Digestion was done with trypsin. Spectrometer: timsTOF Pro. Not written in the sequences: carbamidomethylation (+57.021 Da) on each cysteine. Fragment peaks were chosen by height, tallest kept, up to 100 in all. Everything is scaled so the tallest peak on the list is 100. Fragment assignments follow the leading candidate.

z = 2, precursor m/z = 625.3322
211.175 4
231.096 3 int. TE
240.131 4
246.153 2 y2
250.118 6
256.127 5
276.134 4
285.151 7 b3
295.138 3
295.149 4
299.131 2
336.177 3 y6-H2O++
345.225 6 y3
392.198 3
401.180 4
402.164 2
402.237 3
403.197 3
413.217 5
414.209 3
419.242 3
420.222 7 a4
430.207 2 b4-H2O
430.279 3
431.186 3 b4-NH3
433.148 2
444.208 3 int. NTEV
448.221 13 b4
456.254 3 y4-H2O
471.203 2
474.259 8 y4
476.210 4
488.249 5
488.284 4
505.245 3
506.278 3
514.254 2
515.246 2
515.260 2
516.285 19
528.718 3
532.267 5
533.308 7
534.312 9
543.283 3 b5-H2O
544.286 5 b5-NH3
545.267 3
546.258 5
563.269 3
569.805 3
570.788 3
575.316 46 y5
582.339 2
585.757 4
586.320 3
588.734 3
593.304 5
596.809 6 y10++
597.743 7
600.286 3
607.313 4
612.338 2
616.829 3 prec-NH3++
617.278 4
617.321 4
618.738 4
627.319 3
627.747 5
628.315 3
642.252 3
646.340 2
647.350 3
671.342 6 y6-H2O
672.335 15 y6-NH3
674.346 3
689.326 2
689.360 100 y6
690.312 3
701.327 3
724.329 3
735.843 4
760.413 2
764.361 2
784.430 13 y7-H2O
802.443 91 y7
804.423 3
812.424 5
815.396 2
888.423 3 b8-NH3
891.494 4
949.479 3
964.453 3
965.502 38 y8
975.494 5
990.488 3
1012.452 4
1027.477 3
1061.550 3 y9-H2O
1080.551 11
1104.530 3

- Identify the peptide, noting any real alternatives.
  GLNYINTEVAR
P(correct): 0.99
Other possibilities: n/a

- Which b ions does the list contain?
  b3 and b4.

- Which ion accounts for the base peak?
  The ion y6 accounts for m/z 689.360: the last 6 residues (NTEVAR), charge 1+.

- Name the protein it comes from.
  Outermembrane protein (SAMN05444388_10461, A0A1M5M656), residues 179 to 189.